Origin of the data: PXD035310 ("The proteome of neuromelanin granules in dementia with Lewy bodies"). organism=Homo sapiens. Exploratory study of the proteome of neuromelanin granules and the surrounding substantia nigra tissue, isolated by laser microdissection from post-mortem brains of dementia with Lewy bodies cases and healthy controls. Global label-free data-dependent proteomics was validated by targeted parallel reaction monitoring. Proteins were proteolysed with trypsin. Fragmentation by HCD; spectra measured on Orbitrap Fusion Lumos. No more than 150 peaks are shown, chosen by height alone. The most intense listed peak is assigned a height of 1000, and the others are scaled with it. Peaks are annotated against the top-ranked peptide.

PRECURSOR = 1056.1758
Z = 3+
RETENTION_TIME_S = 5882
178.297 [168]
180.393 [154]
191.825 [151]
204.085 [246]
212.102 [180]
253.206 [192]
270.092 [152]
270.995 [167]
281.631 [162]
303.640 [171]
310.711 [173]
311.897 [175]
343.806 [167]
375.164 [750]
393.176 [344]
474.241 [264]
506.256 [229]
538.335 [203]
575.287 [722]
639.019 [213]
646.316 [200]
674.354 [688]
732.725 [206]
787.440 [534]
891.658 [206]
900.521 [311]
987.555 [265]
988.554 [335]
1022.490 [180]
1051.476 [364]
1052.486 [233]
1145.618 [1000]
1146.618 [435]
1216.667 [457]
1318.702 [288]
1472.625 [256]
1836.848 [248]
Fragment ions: b2-H2O = 212.10; b3-H2O = 375.16; b3 = 393.18; y4 = 474.24; b4 = 506.26; y5 = 575.29; b6-H2O = 646.32; y6 = 674.35; y7 = 787.44; y8 = 900.52; y9 = 987.56; b9 = 1051.48; b9 isotope = 1052.49; y11 = 1145.62; y11 isotope = 1146.62; y12 = 1216.67; b13 = 1472.63
Shortlist: {"[Carbamidomethyl]-ATYIGTSNWSGNYFTETAGTSLLVTQNGR": "low"}
Neutral mass: 3165.506 Da